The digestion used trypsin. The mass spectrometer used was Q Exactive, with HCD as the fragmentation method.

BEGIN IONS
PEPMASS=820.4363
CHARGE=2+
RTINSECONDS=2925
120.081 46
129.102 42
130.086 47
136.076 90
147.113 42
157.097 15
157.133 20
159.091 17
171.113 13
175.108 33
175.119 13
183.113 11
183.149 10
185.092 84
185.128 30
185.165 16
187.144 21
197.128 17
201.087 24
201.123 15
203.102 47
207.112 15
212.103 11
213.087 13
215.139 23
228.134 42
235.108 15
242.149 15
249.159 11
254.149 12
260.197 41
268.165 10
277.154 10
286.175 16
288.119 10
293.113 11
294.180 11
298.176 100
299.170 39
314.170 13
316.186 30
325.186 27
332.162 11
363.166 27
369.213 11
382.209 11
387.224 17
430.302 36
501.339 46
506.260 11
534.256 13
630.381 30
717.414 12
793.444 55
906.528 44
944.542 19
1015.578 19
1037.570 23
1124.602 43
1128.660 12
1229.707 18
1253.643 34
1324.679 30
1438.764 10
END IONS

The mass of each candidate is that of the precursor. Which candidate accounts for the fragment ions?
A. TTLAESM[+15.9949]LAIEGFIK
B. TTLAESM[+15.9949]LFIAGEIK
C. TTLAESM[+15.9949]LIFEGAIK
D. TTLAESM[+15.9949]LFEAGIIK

D: TTLAESM[+15.9949]LFEAGIIK.

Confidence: almost certain, 99%
Fragment assignments:
imm. F 120.081
y(1)-H2O 129.102
y(1)-NH3 130.086
y(1) 147.113
internal-LA-CO 157.133
internal-GI 171.113
a(2) 175.108
b(2)-H2O 185.092
internal-LA 185.128
internal-TL-CO 187.144
internal-TL-H2O 197.128
internal-AE 201.087
b(2) 203.102
internal-TL 215.139
internal-AGI 242.149
y(2) 260.197
internal-TLA-H2O 268.165
internal-TLA 286.175
internal-AES 288.119
b(3)-H2O 298.176
internal-LAE 314.170
b(3) 316.186
b(4)-H2O 369.213
b(4) 387.224
y(4) 430.302
y(5) 501.339
y(6) 630.381
y(9) 1037.570
y(10) 1124.602
y(11) 1253.643
y(12) 1324.679
Probable co-eluting peptide: LNALTLAVQTGLADIK [z=2] - b(2) 228.134, b(3) 299.170, y(7) 717.414, y(9) 944.542, y(10) 1015.578, y(11) 1128.660, y(12) 1229.707